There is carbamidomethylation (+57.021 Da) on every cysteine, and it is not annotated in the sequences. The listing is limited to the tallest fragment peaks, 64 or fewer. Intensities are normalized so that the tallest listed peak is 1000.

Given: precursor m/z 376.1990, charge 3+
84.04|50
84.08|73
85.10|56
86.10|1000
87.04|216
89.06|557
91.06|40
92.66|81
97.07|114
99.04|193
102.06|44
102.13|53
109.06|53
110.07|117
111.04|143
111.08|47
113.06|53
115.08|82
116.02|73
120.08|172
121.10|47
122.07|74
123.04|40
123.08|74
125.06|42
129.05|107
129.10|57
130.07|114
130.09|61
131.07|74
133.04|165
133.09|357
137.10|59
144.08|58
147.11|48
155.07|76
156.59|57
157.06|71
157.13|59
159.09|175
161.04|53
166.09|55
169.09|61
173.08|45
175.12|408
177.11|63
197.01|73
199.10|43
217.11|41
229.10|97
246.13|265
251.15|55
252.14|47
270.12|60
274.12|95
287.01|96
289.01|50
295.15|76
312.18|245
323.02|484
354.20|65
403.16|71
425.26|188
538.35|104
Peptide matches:
1. CLEWLIHR: 99%
Modifications: only the fixed ones; Chemical formula: C51H79N15O12S; Share of listed intensity explained: 40%; Bonds covered: 6 of 7; Protein's organism: Homo sapiens
Fragment assignments:
  175.12 y1
  312.18 y2
  156.59 y2²⁺
  425.26 y3
  538.35 y4
  274.12 b2
  403.16 b3
  295.15 y2-NH3
  354.20 y5-NH3²⁺
  133.04 a1
  246.13 a2
  84.04 imm E-H2O
  86.10 imm L/I
  102.06 imm E
  110.07 imm H
  159.09 imm W

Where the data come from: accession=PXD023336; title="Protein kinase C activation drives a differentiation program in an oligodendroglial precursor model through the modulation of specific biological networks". Sample origin: Homo sapiens. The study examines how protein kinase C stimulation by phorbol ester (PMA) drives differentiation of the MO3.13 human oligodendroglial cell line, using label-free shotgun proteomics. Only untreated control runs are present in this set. The peptides come from proteins digested with trypsin. The instrument in this experiment was Q Exactive; ions were fragmented by HCD.